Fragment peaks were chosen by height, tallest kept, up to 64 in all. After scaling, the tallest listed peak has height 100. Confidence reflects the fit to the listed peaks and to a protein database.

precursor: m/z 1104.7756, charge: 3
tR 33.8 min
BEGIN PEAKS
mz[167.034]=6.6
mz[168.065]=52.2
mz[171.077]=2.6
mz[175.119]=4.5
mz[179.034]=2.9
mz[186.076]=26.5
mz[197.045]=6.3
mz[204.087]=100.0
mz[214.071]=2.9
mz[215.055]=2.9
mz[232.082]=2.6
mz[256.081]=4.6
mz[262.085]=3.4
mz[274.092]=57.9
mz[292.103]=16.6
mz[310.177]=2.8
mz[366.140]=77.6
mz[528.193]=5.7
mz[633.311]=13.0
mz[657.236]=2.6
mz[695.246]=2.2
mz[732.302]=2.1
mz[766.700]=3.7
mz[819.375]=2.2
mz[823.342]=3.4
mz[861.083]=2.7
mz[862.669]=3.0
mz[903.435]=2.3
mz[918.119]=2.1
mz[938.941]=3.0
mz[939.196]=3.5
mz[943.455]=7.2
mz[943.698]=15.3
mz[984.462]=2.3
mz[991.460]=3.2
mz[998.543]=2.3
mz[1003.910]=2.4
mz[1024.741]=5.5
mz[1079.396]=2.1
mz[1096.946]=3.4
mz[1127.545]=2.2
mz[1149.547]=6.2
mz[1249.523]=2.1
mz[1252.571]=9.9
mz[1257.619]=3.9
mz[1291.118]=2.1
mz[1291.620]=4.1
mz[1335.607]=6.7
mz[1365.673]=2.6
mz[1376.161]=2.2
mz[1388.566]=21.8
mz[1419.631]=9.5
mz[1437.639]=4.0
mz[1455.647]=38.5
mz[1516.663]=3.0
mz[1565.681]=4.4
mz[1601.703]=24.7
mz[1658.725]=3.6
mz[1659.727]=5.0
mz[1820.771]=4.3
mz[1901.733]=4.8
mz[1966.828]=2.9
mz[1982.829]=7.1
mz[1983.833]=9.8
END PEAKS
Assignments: HexNAc (204.087) | HexHexNAc (366.140) | NeuAc-H2O (274.092) | HexNAc-2H2O (168.065) | Y1+ (1455.647) | HexNAc-H2O (186.076) | Y1+Fuc+ (1601.703) | NeuAc (292.103) | y5+ (633.311) | Y0+ (1252.571) | Y4+ iso1 (1983.833) | Y4+ (1982.829) | Hex2HexNAc (528.193) | Y2+ iso1 (1659.727) | y1+ (175.119) | Y3+ (1820.771) | Y2+ (1658.725) | y9+ (991.460) | HexHexNAcNeuAc (657.236) | y7+ (819.375)
Hits:
1. N[Glycan:HexNAc4Hex5Fuc1NeuAc1]FTAADWGQSR: 90%
Modifications: an N-glycan of composition HexNAc4Hex5Fuc1NeuAc1 on N1 | Residues the ladder does not order: N1-F2, T3-A4, A5-D6, W7-S10

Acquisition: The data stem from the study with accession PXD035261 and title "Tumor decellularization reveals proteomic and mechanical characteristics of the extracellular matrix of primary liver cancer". The sample material stems from Homo sapiens. Proteolytic enzyme: trypsin. Data were collected with HCD fragmentation on Orbitrap Fusion Lumos.